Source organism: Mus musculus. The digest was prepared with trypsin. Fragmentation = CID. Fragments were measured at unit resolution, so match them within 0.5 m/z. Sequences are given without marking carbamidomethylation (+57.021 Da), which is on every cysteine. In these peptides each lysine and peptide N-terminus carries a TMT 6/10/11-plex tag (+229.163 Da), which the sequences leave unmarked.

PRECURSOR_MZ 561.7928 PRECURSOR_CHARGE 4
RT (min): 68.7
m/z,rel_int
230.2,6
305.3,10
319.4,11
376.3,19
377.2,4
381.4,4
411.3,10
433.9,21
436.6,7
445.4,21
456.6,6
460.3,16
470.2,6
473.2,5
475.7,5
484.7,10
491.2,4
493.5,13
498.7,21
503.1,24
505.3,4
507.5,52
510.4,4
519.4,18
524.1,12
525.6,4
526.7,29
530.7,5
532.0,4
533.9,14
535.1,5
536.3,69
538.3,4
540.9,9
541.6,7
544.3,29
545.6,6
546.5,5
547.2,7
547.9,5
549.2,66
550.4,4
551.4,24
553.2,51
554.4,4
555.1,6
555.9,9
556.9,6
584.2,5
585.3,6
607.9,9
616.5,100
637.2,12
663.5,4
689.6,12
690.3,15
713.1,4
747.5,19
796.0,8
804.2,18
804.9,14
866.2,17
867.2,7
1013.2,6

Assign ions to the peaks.
376.3 y1 +K, 491.2 y2 +D, 445.4 y5++ +QNR, 616.5 y8++ +LND, 411.3 y8+++, 690.3 y9++ +F, 460.3 y9+++, 747.5 y10++ +D, 498.7 y10+++, 804.2 y11++ +N, 524.1 b2 +M(ox)F, 637.2 b3 +L, 866.2 b5 +ND, 433.9 b5++, 507.5 b6++ +F, 473.2 y2-H2O, 867.2 b5 iso1

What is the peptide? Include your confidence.
M(ox)FLNDFLNDQNRDK
Conf.: 99%
Other candidates: none close

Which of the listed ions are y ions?
y1, y2, y5, y8, y9, y10 and y11.